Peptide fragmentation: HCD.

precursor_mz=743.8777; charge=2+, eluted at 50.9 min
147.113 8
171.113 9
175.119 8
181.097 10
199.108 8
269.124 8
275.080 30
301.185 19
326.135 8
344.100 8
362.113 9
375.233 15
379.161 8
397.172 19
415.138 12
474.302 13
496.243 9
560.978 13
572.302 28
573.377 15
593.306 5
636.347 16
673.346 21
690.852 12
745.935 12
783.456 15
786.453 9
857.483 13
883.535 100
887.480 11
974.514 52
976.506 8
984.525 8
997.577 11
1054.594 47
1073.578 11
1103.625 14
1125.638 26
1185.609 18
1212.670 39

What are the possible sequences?
NC[Carbamidomethyl]SAGNPNVVVTVR (firm, 99%)

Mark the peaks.
- 883.535: y8
- 1054.594: y10
- 1212.670: y12
- 275.080: b2
- 1125.638: y11
- 375.233: y3
- 474.302: y4
- 415.138: b4-H2O
- 997.577: y9
- 362.113: b3
- 269.124: GNP internal
- 175.119: y1
- 344.100: b3-H2O